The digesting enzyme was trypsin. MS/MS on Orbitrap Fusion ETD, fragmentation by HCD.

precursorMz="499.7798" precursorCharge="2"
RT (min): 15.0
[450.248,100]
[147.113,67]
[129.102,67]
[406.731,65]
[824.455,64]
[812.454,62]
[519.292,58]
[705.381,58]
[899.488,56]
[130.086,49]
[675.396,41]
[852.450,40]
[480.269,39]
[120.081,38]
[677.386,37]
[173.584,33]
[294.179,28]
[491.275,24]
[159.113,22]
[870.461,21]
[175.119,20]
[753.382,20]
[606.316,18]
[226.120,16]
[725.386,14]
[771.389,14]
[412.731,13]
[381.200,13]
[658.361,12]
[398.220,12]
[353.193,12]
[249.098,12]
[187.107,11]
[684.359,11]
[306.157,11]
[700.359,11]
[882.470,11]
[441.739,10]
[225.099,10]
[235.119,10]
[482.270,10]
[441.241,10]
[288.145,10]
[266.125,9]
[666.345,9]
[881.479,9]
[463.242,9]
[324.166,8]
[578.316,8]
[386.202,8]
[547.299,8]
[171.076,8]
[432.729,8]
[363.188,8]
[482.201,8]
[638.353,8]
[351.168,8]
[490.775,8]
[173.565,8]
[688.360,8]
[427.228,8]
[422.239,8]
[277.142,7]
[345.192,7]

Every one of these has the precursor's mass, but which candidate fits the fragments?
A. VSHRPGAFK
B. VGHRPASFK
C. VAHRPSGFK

The answer is VSHRPGAFK, option A. b and y ion matches: 15 for A, 8 for B and 7 for C.

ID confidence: confident
Fragment matches:
mz,ion
450.248,y8^2
147.113,y1
129.102,y1-H2O
406.731,y7^2
824.455,a8
812.454,y7
519.292,y5
705.381,b7
899.488,y8
130.086,y1-NH3
675.396,y6
852.450,b8
480.269,b4
120.081,immonium F
677.386,a7
294.179,y2
159.113,a2
226.120,PGA internal
381.200,SHR internal
398.220,y7-NH3^2
353.193,b7^2
187.107,b2
306.157,b3-H2O
441.739,y8-NH3^2
225.099,SH internal
441.241,y8-H2O^2
881.479,y8-H2O
463.242,b4-NH3
324.166,b3
363.188,SHR-H2O internal
490.775,parent-H2O^2
688.360,b7-NH3
422.239,y4